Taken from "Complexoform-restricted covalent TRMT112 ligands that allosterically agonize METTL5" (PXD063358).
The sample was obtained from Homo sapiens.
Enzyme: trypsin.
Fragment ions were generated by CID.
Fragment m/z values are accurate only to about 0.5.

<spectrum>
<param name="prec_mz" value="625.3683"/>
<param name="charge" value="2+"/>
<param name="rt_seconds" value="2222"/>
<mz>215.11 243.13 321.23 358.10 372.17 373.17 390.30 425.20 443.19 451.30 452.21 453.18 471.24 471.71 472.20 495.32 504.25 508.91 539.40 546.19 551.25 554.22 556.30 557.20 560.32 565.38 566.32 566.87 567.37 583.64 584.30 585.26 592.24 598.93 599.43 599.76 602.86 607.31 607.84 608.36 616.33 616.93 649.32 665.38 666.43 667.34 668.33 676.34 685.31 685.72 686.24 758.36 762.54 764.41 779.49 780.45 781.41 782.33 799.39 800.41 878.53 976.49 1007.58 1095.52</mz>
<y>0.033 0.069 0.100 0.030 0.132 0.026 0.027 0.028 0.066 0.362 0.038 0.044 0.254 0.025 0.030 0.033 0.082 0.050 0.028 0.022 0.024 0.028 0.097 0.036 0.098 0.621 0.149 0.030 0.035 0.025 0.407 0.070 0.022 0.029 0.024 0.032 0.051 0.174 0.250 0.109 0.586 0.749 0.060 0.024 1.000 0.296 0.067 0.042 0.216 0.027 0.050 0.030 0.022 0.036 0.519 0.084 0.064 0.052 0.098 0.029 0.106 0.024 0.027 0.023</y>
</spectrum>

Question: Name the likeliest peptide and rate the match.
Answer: LEEVLTNK(tmtpro) (prob. 99%)

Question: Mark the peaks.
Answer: 666.43 y(3) | 565.38 y(2) | 616.33 precursor-H2O^2 | 779.49 y(4) | 584.30 b(5) | 451.30 y(1) | 471.24 b(4) | 685.31 b(6) | 372.17 b(3) | 878.53 y(5) | 799.39 b(7) | 556.30 a(5) | 780.45 y(4) iso1 | 504.25 y(6)^2 | 585.26 b(5) iso1 | 243.13 b(2) | 443.19 a(4) | 649.32 y(3)-NH3 | 453.18 b(4)-H2O | 452.21 y(1) iso1 | 215.11 a(2) | 800.41 b(7) iso1 | 1007.58 y(6) | 390.30 y(4)^2 | 373.17 b(3) iso1 | 762.54 y(4)-NH3

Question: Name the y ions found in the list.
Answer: y1, y2, y3, y4, y5 and y6.

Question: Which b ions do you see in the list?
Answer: b2, b3, b4, b5, b6 and b7.

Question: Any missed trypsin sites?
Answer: No missed sites.

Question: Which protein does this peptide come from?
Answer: Glutathione S-transferase omega-1 (GSTO1, P78417), residues 153 to 160.